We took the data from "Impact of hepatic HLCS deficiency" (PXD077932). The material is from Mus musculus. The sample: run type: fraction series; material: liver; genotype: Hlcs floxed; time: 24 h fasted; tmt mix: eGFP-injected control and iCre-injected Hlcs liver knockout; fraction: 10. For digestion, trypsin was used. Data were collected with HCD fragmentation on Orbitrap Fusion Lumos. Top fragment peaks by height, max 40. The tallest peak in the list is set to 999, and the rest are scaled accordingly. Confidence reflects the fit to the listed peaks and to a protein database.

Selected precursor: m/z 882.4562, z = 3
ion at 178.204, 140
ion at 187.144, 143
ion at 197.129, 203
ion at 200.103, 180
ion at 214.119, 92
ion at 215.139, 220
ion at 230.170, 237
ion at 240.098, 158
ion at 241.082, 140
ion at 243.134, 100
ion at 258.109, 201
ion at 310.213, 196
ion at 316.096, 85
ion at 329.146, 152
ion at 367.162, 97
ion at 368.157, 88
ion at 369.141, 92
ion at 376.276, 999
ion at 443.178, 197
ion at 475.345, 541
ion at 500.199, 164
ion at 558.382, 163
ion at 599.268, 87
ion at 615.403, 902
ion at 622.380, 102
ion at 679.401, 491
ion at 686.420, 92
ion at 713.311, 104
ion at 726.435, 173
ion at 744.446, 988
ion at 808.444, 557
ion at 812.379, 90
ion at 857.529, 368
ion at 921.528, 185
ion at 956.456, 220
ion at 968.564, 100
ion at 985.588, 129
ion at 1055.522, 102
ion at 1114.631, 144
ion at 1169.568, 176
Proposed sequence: ITLEGPTEDVNVAQEQIEGM(+15.99)VK(+229.16) (fairly confident, 90%)
Modifications: oxidation on M20 and a TMT 6/10/11-plex tag on K22
Elemental formula: C110[13C]4H190N27[15N]O41S
Error: -0.0 ppm
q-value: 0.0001
Source protein: Vigilin (Hdlbp, Q8VDJ3)
Taxon: Mus musculus
Precursor neutral mass: 2644.347 Da
Residues whose order the peaks leave open: I1-T2, L3-D9, V12-Q16
Peak annotations: 376.28 = y1, 744.45 = y5-CH4SO, 615.40 = y4-CH4SO, 808.44 = y5, 475.35 = y2, 679.40 = y4, 857.53 = y6-CH4SO, 230.17 = tag ion, 215.14 = b2, 956.46 = b9, 197.13 = b2-H2O, 258.11 = int(QE), 443.18 = int(PTED), 310.21 = b3-H2O, 921.53 = y6, 200.10 = int(AQ), 1169.57 = b11, 558.38 = y3-CH4SO, 240.10 = int(QE-H2O), 329.15 = int(DVN), 1114.63 = y8-CH4SO, 187.14 = a2, 985.59 = y7-CH4SO, 622.38 = y3, 1055.52 = b10, 243.13 = int(LE), 214.12 = int(VN)